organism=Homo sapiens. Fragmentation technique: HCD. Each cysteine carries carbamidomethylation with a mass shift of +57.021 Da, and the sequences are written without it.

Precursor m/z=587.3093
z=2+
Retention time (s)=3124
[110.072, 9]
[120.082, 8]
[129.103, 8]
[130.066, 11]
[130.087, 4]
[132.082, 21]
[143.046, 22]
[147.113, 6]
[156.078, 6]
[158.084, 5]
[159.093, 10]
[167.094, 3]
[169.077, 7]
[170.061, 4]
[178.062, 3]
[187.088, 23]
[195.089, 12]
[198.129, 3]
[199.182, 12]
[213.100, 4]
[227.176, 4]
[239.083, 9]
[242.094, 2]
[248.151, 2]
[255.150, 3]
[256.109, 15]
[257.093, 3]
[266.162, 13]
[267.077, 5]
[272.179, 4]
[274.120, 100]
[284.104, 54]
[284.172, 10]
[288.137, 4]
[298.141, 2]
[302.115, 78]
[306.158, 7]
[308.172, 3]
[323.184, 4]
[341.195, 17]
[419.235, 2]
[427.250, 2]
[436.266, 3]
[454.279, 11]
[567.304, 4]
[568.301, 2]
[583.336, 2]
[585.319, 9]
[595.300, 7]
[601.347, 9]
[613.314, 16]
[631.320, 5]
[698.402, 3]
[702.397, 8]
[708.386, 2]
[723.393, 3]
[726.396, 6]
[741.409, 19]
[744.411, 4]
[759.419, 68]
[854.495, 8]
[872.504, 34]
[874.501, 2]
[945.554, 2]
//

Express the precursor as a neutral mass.
Multiplying (m/z − 1.00728) by 2 gives a neutral mass of 1172.604 Da.

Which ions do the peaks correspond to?
y1 147.113, y2 284.172, y3 341.195, y4 454.279, y5 601.347, y6 702.397, y7 759.419, y8 872.504, b2 302.115, y1-H2O 129.103, y1-NH3 130.087, y2-H2O 266.162, y3-H2O 323.184, y4-H2O 436.266, y7-H2O 741.409, y8-H2O 854.495, b2-H2O 284.104, a2 274.120, internal-GH-CO 167.094, internal-GH 195.089, internal-LGH 308.172, Imm-H 110.072, Imm-F 120.082, Imm-W 159.093

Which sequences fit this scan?
DWIGTFLGHK (high)

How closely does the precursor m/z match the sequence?
Computed m/z 587.3062, giving +5.3 ppm error.

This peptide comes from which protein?
Serine-threonine kinase receptor-associated protein (STRAP, Q9Y3F4), residues 50 to 59.

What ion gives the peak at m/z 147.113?
Peak at m/z 147.113, assigned y1: the last residue (K), charge 1+.

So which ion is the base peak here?
m/z 274.120, ion a2, the first 2 residues (DW), charge 1+, minus CO.